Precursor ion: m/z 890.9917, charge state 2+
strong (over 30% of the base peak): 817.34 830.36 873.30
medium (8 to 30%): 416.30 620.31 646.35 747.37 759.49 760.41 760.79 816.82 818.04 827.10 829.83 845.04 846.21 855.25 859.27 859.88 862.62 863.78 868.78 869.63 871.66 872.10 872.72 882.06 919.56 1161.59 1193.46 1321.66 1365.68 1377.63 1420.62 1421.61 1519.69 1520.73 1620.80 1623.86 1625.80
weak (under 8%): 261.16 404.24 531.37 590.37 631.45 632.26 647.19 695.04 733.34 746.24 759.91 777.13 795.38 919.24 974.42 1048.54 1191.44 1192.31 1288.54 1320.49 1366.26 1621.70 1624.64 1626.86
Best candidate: (+304.21)-VTDLEGFLADVAAR
Reliability: probable
Modifications: a TMTpro tag on the N-terminus | Formula: C73[13C]7H130N18[15N]2O25 | Calculated mass: 1779.9692 Da | Precursor error: -0.2 ppm | Bond coverage: 5 of 13 | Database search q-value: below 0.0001 | Neutral mass: 1779.969 Da
Peak assignments: b1 404.24 | y4 416.30 | y5 531.37 | b3 620.31 | b4 733.34 | b5 or y8 862.62 | p-H2O(2+) 882.06 | b6 or y9 919.56 | y11 1161.59 | b10 1365.68 | y13 1377.63

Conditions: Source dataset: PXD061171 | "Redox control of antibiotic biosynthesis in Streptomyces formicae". Derived from Streptomyces formicae. The sample: material: whole-cell biomass; medium: SFM agar; time: 5 days growth. The peptides come from proteins digested with trypsin. Setup: Orbitrap Eclipse, CID. Fragment masses are of low resolution, good to about 0.5 m/z.